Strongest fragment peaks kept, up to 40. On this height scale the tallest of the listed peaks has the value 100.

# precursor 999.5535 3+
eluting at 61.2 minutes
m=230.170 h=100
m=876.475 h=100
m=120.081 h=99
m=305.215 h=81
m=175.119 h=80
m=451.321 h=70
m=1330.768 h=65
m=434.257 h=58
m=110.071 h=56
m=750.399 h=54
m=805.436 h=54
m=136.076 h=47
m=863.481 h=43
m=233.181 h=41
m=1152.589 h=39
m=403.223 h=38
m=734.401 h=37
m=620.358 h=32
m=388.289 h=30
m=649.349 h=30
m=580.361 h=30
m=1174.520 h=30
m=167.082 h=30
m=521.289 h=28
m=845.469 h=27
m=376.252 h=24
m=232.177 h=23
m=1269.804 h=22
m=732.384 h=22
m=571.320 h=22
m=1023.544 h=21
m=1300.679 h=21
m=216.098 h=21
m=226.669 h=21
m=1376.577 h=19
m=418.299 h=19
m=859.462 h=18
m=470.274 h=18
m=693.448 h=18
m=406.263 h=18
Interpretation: [+304.2071]-ESVNAAFEMTLTEGSK[+304.2071]LEK[+304.2071] (99%)
Formula: C113[13C]21H221N25[15N]6O42S; Calculated monoisotopic mass: 2995.6358 Da; Error: +1.0 ppm; Matched intensity: 44%; Backbone bonds with an ion: 12 of 18; Protein: Enoyl-CoA hydratase, mitochondrial (ECHS1, P30084); Protein positions: 242-260; Species: Homo sapiens; Neutral mass: 2995.639 Da; Residues whose order the peaks leave open: M9-E13, G14-K16
Assigned peaks: 120.081 = immonium F, 305.215 = tag ion, 406.263 = a1, 434.257 = b1, 451.321 = y1, 521.289 = b2, 580.361 = y2, 620.358 = b3, 693.448 = y3, 734.401 = b4, 805.436 = b5, 876.475 = b6, 1023.544 = b7, 1152.589 = b8, 1269.804 = y6

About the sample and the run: Sample origin: Homo sapiens. Experimental condition: strain: LNCaP; material: nuclear lysate. Proteolytic enzyme: trypsin. Precursors were fragmented using HCD; instrument: Orbitrap Exploris 480.